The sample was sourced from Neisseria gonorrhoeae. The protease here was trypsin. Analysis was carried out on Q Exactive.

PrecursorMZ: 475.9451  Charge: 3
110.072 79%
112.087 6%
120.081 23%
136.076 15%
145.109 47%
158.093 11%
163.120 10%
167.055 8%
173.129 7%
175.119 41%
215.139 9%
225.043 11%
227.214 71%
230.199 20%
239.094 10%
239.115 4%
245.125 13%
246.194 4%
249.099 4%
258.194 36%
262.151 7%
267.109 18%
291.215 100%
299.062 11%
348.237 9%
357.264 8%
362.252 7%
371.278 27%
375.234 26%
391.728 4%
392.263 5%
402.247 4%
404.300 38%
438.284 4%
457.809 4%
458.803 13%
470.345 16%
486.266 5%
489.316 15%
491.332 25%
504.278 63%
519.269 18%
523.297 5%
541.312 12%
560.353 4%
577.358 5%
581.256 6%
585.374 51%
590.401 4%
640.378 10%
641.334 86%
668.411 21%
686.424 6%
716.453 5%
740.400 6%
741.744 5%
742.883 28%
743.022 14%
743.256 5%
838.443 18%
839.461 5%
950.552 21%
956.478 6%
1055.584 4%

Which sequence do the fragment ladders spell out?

The neutral mass calculated from the precursor m/z 475.9451 and charge 3+ is 1424.813 Da.

Reading the y ions from the C-terminus, with water plus a proton (19.018) as the start:
y1 175.119: +156.101 = R
y2 262.151: +87.032 = S
y3 375.234: +113.083 = L/I
y4 504.278: +129.044 = E
y5 641.334: +137.056 = H
y6 740.400: +99.066 = V
y8 956.478: +216.078 = a gap that could be D + T, or E + S
Delta mass, final y ion to intact peptide (MH+): 469.34 = a stretch that the mass alone does not identify

b ladder, starting at 1.007 for a proton, read from the N-terminus:
b1 258.194: +257.187 = L/I with the terminal +144.10
b2 371.278: +113.084 = L/I
b3 470.345: +99.067 = V
b4 585.374: +115.029 = D
b5 686.424: +101.050 = T

The spectrum matches [iTRAQ4plex]-ILVDTVHELSR, whose calculated mass is 1424.811 Da. The masses do not tell L from I, so that choice is not read from the ladders.

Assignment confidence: high, 99%
Annotation:
mz,ion
641.33,y5
110.07,H immonium
504.28,y4
585.37,b4
145.11,cleaved tag
175.12,y1
258.19,b1
371.28,b2
375.23,y3
668.41,b5-18
230.20,a1
267.11,internal-HE
519.27,y9-18^2
470.35,b3
245.13,y2-17
158.09,y1-17
262.15,y2
956.48,y8
112.09,R-17 immonium
740.40,y6
686.42,b5
486.27,y4-18
239.12,internal-HE-28
249.10,internal-HE-18